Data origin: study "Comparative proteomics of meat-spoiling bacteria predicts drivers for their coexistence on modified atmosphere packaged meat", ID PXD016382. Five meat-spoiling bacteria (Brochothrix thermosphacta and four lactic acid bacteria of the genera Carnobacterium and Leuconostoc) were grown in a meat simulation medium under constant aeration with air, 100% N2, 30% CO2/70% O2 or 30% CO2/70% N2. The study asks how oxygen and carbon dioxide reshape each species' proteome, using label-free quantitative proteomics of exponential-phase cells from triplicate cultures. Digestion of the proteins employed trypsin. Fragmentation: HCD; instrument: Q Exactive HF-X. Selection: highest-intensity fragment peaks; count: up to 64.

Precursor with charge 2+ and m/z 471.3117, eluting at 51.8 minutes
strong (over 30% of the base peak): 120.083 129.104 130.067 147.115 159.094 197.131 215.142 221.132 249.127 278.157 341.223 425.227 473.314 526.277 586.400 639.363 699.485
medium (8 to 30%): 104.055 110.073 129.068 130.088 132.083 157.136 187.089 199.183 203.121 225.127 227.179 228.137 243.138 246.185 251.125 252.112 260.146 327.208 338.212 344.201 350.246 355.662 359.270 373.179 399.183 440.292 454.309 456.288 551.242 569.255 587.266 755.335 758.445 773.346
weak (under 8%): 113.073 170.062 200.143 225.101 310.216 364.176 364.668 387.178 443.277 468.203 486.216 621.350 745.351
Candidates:
  EIIINLVK (0.99)
Chemical formula: C44H80N10O12 | Calculated mass: 940.5957 Da | Mass error: +13.9 ppm | Intensity explained: 41% | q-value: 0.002
Fragment assignments:
y1: 147.115
y2: 246.185
y3: 359.270
y4: 473.314
y5: 586.400
y6: 699.485
y6^2: 350.246
b2: 243.138
y1-H2O: 129.104
y1-NH3: 130.088
y4-NH3: 456.288
b2-H2O: 225.127
b3-H2O: 338.212
a2: 215.142
internal NLV: 327.208
internal IIN: 341.223
internal INLV: 440.292
internal IIIN: 454.309
Probable co-eluting peptide: FNHSTWLTFMK, 3+, precursor 471.24. Ions: y2 278.157, b3 399.183, y3 425.227, b4 486.216, y4 526.277, b5 587.266, y5 639.363, b6 773.346